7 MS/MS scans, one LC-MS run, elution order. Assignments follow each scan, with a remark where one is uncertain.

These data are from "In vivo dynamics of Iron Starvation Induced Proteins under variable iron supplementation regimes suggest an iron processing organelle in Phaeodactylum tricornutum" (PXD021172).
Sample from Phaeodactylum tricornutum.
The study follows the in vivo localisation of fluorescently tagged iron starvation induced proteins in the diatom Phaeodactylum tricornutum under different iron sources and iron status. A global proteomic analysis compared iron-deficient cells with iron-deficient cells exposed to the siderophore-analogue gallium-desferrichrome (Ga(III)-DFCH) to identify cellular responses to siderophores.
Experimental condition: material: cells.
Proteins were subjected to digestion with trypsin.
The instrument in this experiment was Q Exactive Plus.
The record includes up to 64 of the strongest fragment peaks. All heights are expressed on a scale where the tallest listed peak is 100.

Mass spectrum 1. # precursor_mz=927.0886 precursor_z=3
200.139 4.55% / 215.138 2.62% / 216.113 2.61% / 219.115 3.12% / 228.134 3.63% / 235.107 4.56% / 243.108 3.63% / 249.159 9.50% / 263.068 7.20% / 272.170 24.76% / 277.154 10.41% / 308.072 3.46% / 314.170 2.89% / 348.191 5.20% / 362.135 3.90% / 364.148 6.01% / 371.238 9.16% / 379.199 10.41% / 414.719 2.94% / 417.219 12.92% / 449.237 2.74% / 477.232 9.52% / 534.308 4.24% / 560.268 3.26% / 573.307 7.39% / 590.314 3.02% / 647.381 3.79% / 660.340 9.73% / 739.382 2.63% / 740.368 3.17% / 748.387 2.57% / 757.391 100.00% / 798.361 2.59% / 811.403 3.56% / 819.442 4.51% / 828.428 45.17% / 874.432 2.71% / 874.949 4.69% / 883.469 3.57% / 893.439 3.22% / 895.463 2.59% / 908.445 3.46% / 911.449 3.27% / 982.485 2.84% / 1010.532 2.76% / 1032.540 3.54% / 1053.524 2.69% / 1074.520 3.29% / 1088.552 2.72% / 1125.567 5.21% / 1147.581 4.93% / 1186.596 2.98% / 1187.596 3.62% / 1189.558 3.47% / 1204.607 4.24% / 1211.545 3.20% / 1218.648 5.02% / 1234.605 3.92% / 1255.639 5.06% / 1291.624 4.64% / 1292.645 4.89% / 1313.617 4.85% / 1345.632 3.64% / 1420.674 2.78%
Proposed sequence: IYAELTGYAAN[Deamidated]SDGYDM[Oxidation]VAPSGVGGQR
Estimated probability: 0.90
Calculated monoisotopic mass: 2778.2443 Da
Order not fixed by the main ion series: I1-Y2, T6-G7, N11-Y15, D16-V18, G22-V23, G24-R27
Ions assigned:
200.139 4.55% = ? / 215.138 2.62% = int LT / 216.113 2.61% = ? / 219.115 3.12% = ? / 228.134 3.63% = ? / 235.107 4.56% = int YA / 243.108 3.63% = int GGQ / 249.159 9.50% = a2 / 263.068 7.20% = int DM[Oxidation] / 272.170 24.76% = ? / 277.154 10.41% = b2 / 308.072 3.46% = ? / 314.170 2.89% = int AEL / 348.191 5.20% = b3 / 362.135 3.90% = int DM[Oxidation]V / 364.148 6.01% = int YAE / 371.238 9.16% = ? / 379.199 10.41% = y8 2+ / 414.719 2.94% = y9 2+ / 417.219 12.92% = y4 / 449.237 2.74% = a4 / 477.232 9.52% = b4 / 534.308 4.24% = ? / 560.268 3.26% = ? / 573.307 7.39% = y6 / 590.314 3.02% = b5 / 647.381 3.79% = ? / 660.340 9.73% = y7 / 739.382 2.63% = y8-H2O / 740.368 3.17% = y8-NH3 / 748.387 2.57% = b7 / 757.391 100.00% = y8 / 798.361 2.59% = ? / 811.403 3.56% = y9-NH3 / 819.442 4.51% = ? / 828.428 45.17% = y9 / 874.432 2.71% = ? / 874.949 4.69% = ? / 883.469 3.57% = ? / 893.439 3.22% = b8-H2O / 895.463 2.59% = ? / 908.445 3.46% = ? / 911.449 3.27% = b8 / 982.485 2.84% = b9 / 1010.532 2.76% = y11-CH4SO / 1032.540 3.54% = ? / 1053.524 2.69% = b10 / 1074.520 3.29% = ? / 1088.552 2.72% = ? / 1125.567 5.21% = y12-CH4SO / 1147.581 4.93% = ? / 1186.596 2.98% = ? / 1187.596 3.62% = ? / 1189.558 3.47% = y12 / 1204.607 4.24% = ? / 1211.545 3.20% = ? / 1218.648 5.02% = ? / 1234.605 3.92% = ? / 1255.639 5.06% = ? / 1291.624 4.64% = ? / 1292.645 4.89% = ? / 1313.617 4.85% = ? / 1345.632 3.64% = ? / 1420.674 2.78% = ?

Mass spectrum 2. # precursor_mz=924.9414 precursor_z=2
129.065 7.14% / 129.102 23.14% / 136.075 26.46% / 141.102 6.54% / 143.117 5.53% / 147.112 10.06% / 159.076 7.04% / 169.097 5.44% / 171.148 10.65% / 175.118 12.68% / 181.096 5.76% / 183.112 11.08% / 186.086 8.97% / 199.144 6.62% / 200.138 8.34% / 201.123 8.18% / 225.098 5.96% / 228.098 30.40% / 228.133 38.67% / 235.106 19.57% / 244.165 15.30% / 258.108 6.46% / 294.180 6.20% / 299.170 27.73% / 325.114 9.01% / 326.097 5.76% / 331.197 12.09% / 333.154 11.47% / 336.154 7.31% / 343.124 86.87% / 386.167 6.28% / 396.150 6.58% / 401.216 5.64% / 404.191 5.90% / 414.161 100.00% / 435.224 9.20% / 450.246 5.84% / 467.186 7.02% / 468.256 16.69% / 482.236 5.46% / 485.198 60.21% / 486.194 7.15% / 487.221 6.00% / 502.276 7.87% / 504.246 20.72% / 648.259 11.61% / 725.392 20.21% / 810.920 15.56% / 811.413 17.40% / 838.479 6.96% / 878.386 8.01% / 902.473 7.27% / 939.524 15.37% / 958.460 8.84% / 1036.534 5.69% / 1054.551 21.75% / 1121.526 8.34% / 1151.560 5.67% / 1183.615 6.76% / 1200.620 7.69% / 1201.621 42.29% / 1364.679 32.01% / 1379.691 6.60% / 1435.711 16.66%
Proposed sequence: [Formyl]-AQDAAYFDTLGTVHSPK
Estimated probability: 0.85
Calculated monoisotopic mass: 1847.8690 Da
Order not fixed by the main ion series: A1-Q2, G11-V13
Ions assigned:
129.065 7.14% = ? / 129.102 23.14% = y1-H2O / 136.075 26.46% = imm. Y / 141.102 6.54% = ? / 143.117 5.53% = ? / 147.112 10.06% = y1 / 159.076 7.04% = int GT / 169.097 5.44% = ? / 171.148 10.65% = ? / 175.118 12.68% = ? / 181.096 5.76% = ? / 183.112 11.08% = int TV-H2O / 186.086 8.97% = ? / 199.144 6.62% = ? / 200.138 8.34% = ? / 201.123 8.18% = int TV / 225.098 5.96% = int HS / 228.098 30.40% = b2 / 228.133 38.67% = ? / 235.106 19.57% = int AY / 244.165 15.30% = y2 / 258.108 6.46% = int DAA / 294.180 6.20% = ? / 299.170 27.73% = ? / 325.114 9.01% = b3-H2O / 326.097 5.76% = b3-NH3 / 331.197 12.09% = y3 / 333.154 11.47% = ? / 336.154 7.31% = ? / 343.124 86.87% = b3 / 386.167 6.28% = a4 / 396.150 6.58% = b4-H2O / 401.216 5.64% = ? / 404.191 5.90% = ? / 414.161 100.00% = b4 / 435.224 9.20% = ? / 450.246 5.84% = y4-H2O / 467.186 7.02% = b5-H2O / 468.256 16.69% = y4 / 482.236 5.46% = ? / 485.198 60.21% = b5 / 486.194 7.15% = ? / 487.221 6.00% = ? / 502.276 7.87% = ? / 504.246 20.72% = ? / 648.259 11.61% = b6 / 725.392 20.21% = y7 / 810.920 15.56% = ? / 811.413 17.40% = ? / 838.479 6.96% = y8 / 878.386 8.01% = ? / 902.473 7.27% = ? / 939.524 15.37% = y9 / 958.460 8.84% = ? / 1036.534 5.69% = y10-H2O / 1054.551 21.75% = y10 / 1121.526 8.34% = ? / 1151.560 5.67% = ? / 1183.615 6.76% = y11-H2O / 1200.620 7.69% = ? / 1201.621 42.29% = y11 / 1364.679 32.01% = y12 / 1379.691 6.60% = ? / 1435.711 16.66% = y13

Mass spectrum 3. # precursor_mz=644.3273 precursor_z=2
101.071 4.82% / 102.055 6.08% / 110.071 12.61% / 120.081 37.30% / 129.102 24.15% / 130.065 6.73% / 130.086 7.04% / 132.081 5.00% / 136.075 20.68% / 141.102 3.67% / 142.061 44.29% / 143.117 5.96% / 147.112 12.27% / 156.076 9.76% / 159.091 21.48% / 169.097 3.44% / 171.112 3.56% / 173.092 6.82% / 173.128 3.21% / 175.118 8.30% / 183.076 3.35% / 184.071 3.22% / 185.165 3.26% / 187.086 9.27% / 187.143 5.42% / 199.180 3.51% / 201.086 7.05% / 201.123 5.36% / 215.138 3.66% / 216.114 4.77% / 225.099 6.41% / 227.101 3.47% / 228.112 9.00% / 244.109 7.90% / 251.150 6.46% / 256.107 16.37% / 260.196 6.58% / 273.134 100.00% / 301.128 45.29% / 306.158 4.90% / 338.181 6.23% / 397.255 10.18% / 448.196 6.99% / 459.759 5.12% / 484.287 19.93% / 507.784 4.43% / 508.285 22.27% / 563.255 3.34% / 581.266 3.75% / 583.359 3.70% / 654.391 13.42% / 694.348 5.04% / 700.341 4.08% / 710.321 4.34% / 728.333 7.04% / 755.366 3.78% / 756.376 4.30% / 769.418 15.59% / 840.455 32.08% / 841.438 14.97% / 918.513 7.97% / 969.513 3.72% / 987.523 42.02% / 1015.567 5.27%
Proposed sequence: unidentified

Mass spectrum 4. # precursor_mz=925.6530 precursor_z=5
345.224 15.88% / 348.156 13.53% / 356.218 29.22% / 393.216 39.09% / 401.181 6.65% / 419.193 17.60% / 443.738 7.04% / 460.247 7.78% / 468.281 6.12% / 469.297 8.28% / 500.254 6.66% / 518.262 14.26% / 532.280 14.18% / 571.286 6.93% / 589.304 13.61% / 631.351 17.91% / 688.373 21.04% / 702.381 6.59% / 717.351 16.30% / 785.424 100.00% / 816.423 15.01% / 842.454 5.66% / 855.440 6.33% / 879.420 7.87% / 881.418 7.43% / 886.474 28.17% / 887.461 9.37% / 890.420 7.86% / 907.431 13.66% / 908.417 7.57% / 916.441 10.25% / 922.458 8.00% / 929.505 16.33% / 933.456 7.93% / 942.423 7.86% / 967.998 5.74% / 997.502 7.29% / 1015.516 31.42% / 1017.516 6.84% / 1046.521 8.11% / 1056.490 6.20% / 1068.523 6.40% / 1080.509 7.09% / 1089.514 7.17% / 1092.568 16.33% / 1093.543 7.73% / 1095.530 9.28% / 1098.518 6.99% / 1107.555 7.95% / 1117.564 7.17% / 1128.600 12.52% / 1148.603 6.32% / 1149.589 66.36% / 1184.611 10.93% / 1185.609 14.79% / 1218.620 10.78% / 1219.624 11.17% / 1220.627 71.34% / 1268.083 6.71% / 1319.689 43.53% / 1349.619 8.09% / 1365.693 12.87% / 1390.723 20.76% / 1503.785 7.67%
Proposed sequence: IELLQGPNNNKQVMELYTEDGMD[Carbamidomethyl]RPFFC[Carbamidomethyl]VIETPGSGNVVR
Estimated probability: 0.05
Also possible: IELLQGPNNNKQVME[Carbamidomethyl]LYTEDGMDRPFFC[Carbamidomethyl]VIETPGSGNVVR 0.05; IELLQGPNNNKQVMELYTED[Carbamidomethyl]GMDRPFFC[Carbamidomethyl]VIETPGSGNVVR 0.05; IELLQGPNNNKQVMELYTE[Carbamidomethyl]DGMDRPFFC[Carbamidomethyl]VIETPGSGNVVR 0.05
Ions assigned, taking the likeliest candidate:
345.224 15.88% = ? / 348.156 13.53% = ? / 356.218 29.22% = b3 / 393.216 39.09% = y8 2+ / 401.181 6.65% = ? / 419.193 17.60% = ? / 443.738 7.04% = y9 2+ / 460.247 7.78% = ? / 468.281 6.12% = ? / 469.297 8.28% = b4 / 500.254 6.66% = ? / 518.262 14.26% = ? / 532.280 14.18% = ? / 571.286 6.93% = ? / 589.304 13.61% = ? / 631.351 17.91% = y6 / 688.373 21.04% = y7 / 702.381 6.59% = ? / 717.351 16.30% = ? / 785.424 100.00% = y8 / 816.423 15.01% = ? / 842.454 5.66% = ? / 855.440 6.33% = ? / 879.420 7.87% = ? / 881.418 7.43% = ? / 886.474 28.17% = y9 / 887.461 9.37% = ? / 890.420 7.86% = ? / 907.431 13.66% = ? / 908.417 7.57% = ? / 916.441 10.25% = ? / 922.458 8.00% = ? / 929.505 16.33% = ? / 933.456 7.93% = ? / 942.423 7.86% = ? / 967.998 5.74% = y17 2+ / 997.502 7.29% = y10-H2O / 1015.516 31.42% = y10 / 1017.516 6.84% = ? / 1046.521 8.11% = ? / 1056.490 6.20% = ? / 1068.523 6.40% = ? / 1080.509 7.09% = ? / 1089.514 7.17% = ? / 1092.568 16.33% = ? / 1093.543 7.73% = ? / 1095.530 9.28% = ? / 1098.518 6.99% = ? / 1107.555 7.95% = ? / 1117.564 7.17% = ? / 1128.600 12.52% = y11 / 1148.603 6.32% = ? / 1149.589 66.36% = ? / 1184.611 10.93% = ? / 1185.609 14.79% = ? / 1218.620 10.78% = ? / 1219.624 11.17% = ? / 1220.627 71.34% = ? / 1268.083 6.71% = ? / 1319.689 43.53% = ? / 1349.619 8.09% = ? / 1365.693 12.87% = ? / 1390.723 20.76% = ? / 1503.785 7.67% = ?

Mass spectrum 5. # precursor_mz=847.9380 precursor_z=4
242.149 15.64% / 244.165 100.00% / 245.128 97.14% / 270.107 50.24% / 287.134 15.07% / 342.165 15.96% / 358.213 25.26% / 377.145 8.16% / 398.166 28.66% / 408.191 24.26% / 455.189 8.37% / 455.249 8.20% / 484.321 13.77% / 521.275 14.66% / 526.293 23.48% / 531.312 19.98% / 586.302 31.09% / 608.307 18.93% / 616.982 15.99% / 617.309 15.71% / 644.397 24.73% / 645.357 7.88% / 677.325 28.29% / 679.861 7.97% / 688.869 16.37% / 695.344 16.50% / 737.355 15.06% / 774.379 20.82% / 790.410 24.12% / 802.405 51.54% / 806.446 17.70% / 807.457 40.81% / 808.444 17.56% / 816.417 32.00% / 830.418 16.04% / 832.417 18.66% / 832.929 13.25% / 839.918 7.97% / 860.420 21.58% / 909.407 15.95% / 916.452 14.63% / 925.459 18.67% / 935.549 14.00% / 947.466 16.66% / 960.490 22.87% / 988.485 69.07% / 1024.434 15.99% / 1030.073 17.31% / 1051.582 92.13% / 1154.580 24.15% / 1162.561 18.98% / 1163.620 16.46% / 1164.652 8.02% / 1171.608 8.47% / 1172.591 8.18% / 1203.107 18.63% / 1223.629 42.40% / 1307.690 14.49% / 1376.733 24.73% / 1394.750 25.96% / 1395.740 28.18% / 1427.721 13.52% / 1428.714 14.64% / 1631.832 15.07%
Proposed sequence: AVPFLPRPINLDGSSPGDQGFD[Carbamidomethyl]PFYLSSIPK
Estimated probability: 0.35
Ions assigned:
242.149 15.64% = ? / 244.165 100.00% = y2 / 245.128 97.14% = ? / 270.107 50.24% = int PGD / 287.134 15.07% = ? / 342.165 15.96% = ? / 358.213 25.26% = int PFL / 377.145 8.16% = int GFD[Carbamidomethyl] / 398.166 28.66% = int PGDQ / 408.191 24.26% = int PFY / 455.189 8.37% = int PGDQG / 455.249 8.20% = ? / 484.321 13.77% = ? / 521.275 14.66% = int PFYL / 526.293 23.48% = y9 2+ / 531.312 19.98% = y5 / 586.302 31.09% = ? / 608.307 18.93% = int PFYLS / 616.982 15.99% = ? / 617.309 15.71% = ? / 644.397 24.73% = y6 / 645.357 7.88% = ? / 677.325 28.29% = ? / 679.861 7.97% = ? / 688.869 16.37% = ? / 695.344 16.50% = ? / 737.355 15.06% = ? / 774.379 20.82% = ? / 790.410 24.12% = ? / 802.405 51.54% = ? / 806.446 17.70% = ? / 807.457 40.81% = y7 / 808.444 17.56% = ? / 816.417 32.00% = ? / 830.418 16.04% = ? / 832.417 18.66% = ? / 832.929 13.25% = ? / 839.918 7.97% = ? / 860.420 21.58% = ? / 909.407 15.95% = ? / 916.452 14.63% = ? / 925.459 18.67% = ? / 935.549 14.00% = ? / 947.466 16.66% = ? / 960.490 22.87% = ? / 988.485 69.07% = ? / 1024.434 15.99% = ? / 1030.073 17.31% = ? / 1051.582 92.13% = y9 / 1154.580 24.15% = ? / 1162.561 18.98% = ? / 1163.620 16.46% = ? / 1164.652 8.02% = ? / 1171.608 8.47% = ? / 1172.591 8.18% = ? / 1203.107 18.63% = ? / 1223.629 42.40% = y10 / 1307.690 14.49% = ? / 1376.733 24.73% = ? / 1394.750 25.96% = ? / 1395.740 28.18% = ? / 1427.721 13.52% = y12 / 1428.714 14.64% = y12 iso1 / 1631.832 15.07% = ?

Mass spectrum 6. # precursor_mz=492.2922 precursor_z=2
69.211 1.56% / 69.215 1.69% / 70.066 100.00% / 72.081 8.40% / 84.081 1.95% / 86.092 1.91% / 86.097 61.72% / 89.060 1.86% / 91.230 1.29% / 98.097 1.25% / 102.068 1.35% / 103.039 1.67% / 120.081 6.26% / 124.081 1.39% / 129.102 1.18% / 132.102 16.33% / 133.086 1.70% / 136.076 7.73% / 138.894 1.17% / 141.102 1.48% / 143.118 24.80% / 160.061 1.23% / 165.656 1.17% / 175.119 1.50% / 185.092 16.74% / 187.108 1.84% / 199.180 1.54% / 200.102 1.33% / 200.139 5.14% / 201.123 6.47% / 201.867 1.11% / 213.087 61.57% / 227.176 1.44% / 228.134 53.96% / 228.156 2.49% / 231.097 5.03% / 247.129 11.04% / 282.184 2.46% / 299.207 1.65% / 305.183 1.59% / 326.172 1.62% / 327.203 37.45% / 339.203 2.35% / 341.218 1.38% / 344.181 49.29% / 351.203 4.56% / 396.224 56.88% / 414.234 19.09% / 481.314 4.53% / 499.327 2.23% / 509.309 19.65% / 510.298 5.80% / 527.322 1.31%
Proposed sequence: [Carbamidomethyl]-LGVSILPDL
Estimated probability: 0.75
Ions assigned:
69.211 1.56% = ? / 69.215 1.69% = ? / 70.066 100.00% = imm. P / 72.081 8.40% = imm. V / 84.081 1.95% = ? / 86.092 1.91% = ? / 86.097 61.72% = imm. L/I / 89.060 1.86% = ? / 91.230 1.29% = ? / 98.097 1.25% = ? / 102.068 1.35% = ? / 103.039 1.67% = ? / 120.081 6.26% = ? / 124.081 1.39% = ? / 129.102 1.18% = ? / 132.102 16.33% = y1 / 133.086 1.70% = ? / 136.076 7.73% = ? / 138.894 1.17% = ? / 141.102 1.48% = ? / 143.118 24.80% = a1 / 160.061 1.23% = ? / 165.656 1.17% = ? / 175.119 1.50% = ? / 185.092 16.74% = int PD-CO / 187.108 1.84% = int VS / 199.180 1.54% = int IL-CO / 200.102 1.33% = ? / 200.139 5.14% = a2 / 201.123 6.47% = int SI / 201.867 1.11% = ? / 213.087 61.57% = int PD / 227.176 1.44% = int IL / 228.134 53.96% = b2 / 228.156 2.49% = ? / 231.097 5.03% = ? / 247.129 11.04% = y2 / 282.184 2.46% = ? / 299.207 1.65% = a3 / 305.183 1.59% = ? / 326.172 1.62% = y3-H2O / 327.203 37.45% = b3 / 339.203 2.35% = ? / 341.218 1.38% = ? / 344.181 49.29% = y3 / 351.203 4.56% = ? / 396.224 56.88% = b4-H2O / 414.234 19.09% = b4 / 481.314 4.53% = ? / 499.327 2.23% = a5 / 509.309 19.65% = b5-H2O / 510.298 5.80% = ? / 527.322 1.31% = b5

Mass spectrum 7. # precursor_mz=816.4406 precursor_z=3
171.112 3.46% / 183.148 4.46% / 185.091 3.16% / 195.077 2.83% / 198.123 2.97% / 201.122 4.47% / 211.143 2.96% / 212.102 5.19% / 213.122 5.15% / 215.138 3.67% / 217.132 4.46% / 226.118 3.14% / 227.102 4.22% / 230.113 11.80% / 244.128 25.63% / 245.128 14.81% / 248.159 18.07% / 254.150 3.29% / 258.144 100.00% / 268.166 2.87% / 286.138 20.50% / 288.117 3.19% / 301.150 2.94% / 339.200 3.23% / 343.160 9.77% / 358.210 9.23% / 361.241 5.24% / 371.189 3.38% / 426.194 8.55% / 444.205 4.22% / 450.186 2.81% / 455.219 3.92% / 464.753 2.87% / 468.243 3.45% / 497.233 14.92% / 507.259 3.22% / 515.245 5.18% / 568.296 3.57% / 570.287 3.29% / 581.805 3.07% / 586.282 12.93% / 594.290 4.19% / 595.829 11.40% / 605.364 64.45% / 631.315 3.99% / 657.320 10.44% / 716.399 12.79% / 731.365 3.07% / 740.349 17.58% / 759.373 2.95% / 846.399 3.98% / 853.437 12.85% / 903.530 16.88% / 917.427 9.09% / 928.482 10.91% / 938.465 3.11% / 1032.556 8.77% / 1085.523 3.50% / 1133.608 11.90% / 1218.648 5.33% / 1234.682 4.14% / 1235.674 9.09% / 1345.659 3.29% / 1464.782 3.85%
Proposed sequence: [Carbamidomethyl]-DIGTAAATILTQTTEGLQPFLTK
Estimated probability: 0.65
Also possible: D[Carbamidomethyl]IGTAAATILTQTTEGLQPFLTK 0.10
Ions assigned, taking the likeliest candidate:
171.112 3.46% = int IG / 183.148 4.46% = ? / 185.091 3.16% = ? / 195.077 2.83% = ? / 198.123 2.97% = int QP-CO / 201.122 4.47% = ? / 211.143 2.96% = ? / 212.102 5.19% = int TQ-H2O / 213.122 5.15% = ? / 215.138 3.67% = int TI / 217.132 4.46% = int PF-CO / 226.118 3.14% = int QP / 227.102 4.22% = ? / 230.113 11.80% = int TQ / 244.128 25.63% = int TAA / 245.128 14.81% = int PF / 248.159 18.07% = y2 / 254.150 3.29% = ? / 258.144 100.00% = a2 / 268.166 2.87% = ? / 286.138 20.50% = b2 / 288.117 3.19% = int TEG / 301.150 2.94% = int GTAA / 339.200 3.23% = int LQP / 343.160 9.77% = b3 / 358.210 9.23% = y6-H2O 2+ / 361.241 5.24% = y3 / 371.189 3.38% = ? / 426.194 8.55% = b4-H2O / 444.205 4.22% = b4 / 450.186 2.81% = ? / 455.219 3.92% = ? / 464.753 2.87% = ? / 468.243 3.45% = ? / 497.233 14.92% = b5-H2O / 507.259 3.22% = ? / 515.245 5.18% = b5 / 568.296 3.57% = ? / 570.287 3.29% = ? / 581.805 3.07% = ? / 586.282 12.93% = b6 / 594.290 4.19% = ? / 595.829 11.40% = ? / 605.364 64.45% = y5 / 631.315 3.99% = ? / 657.320 10.44% = b7 / 716.399 12.79% = y6-NH3 / 731.365 3.07% = ? / 740.349 17.58% = b8-H2O / 759.373 2.95% = ? / 846.399 3.98% = ? / 853.437 12.85% = b9-H2O / 903.530 16.88% = y8 / 917.427 9.09% = ? / 928.482 10.91% = ? / 938.465 3.11% = ? / 1032.556 8.77% = y9 / 1085.523 3.50% = ? / 1133.608 11.90% = y10 / 1218.648 5.33% = ? / 1234.682 4.14% = y11 / 1235.674 9.09% = ? / 1345.659 3.29% = ? / 1464.782 3.85% = ?